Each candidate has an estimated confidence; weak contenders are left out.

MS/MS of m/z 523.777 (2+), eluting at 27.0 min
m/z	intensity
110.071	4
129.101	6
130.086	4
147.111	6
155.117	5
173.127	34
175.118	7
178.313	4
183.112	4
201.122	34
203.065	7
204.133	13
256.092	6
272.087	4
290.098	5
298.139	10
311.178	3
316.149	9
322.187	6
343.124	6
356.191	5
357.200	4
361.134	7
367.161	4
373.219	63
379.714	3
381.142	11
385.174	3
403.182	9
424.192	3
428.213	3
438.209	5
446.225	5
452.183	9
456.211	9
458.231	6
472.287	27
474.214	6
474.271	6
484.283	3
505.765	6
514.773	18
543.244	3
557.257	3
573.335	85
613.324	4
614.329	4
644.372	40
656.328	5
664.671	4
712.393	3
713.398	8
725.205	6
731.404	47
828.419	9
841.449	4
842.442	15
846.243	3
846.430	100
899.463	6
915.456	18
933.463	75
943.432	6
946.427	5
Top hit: LSDSATVPTR (99%)
Modified residues: none
Calculated monoisotopic mass: 1045.5404 Da
Intensity explained: 79%
Cleavages seen: 8 of 9
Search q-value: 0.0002
Observed mass: 1045.539 Da
Identified fragments:
173.127 a2
175.118 y1
183.112 b2-H2O
201.122 b2
203.065 internal SD
272.087 internal SDS-H2O
290.098 internal SDS
298.139 b3-H2O
316.149 b3
356.191 y3-NH3
357.200 y7-H2O++
361.134 internal SDSA
373.219 y3
385.174 b4-H2O
403.182 b4
446.225 a5
456.211 b5-H2O
458.231 y9-H2O++
472.287 y4
474.214 b5
514.773 prec-H2O++
557.257 b6-H2O
573.335 y5
644.372 y6
656.328 b7-H2O
713.398 y7-H2O
731.404 y7
828.419 y8-H2O
846.430 y8
915.456 y9-H2O
933.463 y9

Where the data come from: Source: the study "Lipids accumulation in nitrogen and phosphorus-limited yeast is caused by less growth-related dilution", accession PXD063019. Species in the dataset: Yarrowia lipolytica and Rhodotorula toruloides. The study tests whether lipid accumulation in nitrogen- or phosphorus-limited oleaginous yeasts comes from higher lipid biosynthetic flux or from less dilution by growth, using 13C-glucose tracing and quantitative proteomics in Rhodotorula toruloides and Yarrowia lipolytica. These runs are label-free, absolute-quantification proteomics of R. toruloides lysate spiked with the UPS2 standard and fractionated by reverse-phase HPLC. The sample: strain: IFO0880; material: cells; method: label-free data-dependent acquisition, Orbitrap Fusion Lumos. Proteins were proteolysed with trypsin. Fragmentation used: HCD.